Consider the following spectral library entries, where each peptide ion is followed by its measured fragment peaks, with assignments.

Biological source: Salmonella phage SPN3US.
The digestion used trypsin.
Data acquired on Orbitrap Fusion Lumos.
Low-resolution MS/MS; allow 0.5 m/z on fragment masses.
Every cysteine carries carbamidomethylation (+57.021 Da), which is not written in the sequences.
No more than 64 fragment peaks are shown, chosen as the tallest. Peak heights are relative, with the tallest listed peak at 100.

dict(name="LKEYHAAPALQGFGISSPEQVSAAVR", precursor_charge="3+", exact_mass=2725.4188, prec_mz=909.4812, mass_to_charge=np.array([110.1,120.1,129.1,130.1,147.1,157.2,169.1,175.1,185.1,199.2,200.2,201.2,227.2,242.1,258.2,262.1,275.3,325.3,345.3,355.2,410.2,416.2,443.2,460.2,471.2,472.2,478.6,485.3,486.2,491.3,503.3,535.2,547.4,582.3,599.3,611.6,640.4,671.4,675.6,712.4,713.4,714.4,730.4,742.5,795.3,796.3,813.3,814.3,859.4,860.4,877.9,879.2,888.1,900.7,956.5,957.5,981.4,1009.4,1043.4,1044.4,1094.5,1124.4,1130.5,1131.4]), ab=np.array([24.38,30.76,35.94,17.14,24.41,15.84,37.65,39.89,23.18,72.12,15.37,21.89,32.30,25.05,21.11,15.03,43.07,22.05,34.64,17.48,17.26,16.32,15.31,21.50,100.00,27.42,21.70,18.64,23.65,16.65,34.99,15.23,16.86,33.35,17.27,18.55,27.34,27.54,23.39,16.66,16.65,17.31,26.81,48.41,16.25,20.90,38.94,15.01,19.13,17.20,80.47,15.78,19.43,15.83,73.10,35.67,19.86,17.82,31.45,20.04,19.56,22.09,64.75,43.38]), ion=["immonium H","immonium F","","","","y1-H2O","","y1","","","","","","b2","","","","","y3","","","y4","","","","","","y5-H2O","y5-NH3","b9++","y5","","","","","","b12++","b5","","y7-H2O","","","y7","b14++ or b6","","b7-NH3","b7","b7 iso1","y8","","","","","","y9","","b9","","y10","y10 iso1","b10","","y11","y11 iso1"])
Assignment confidence: 0.99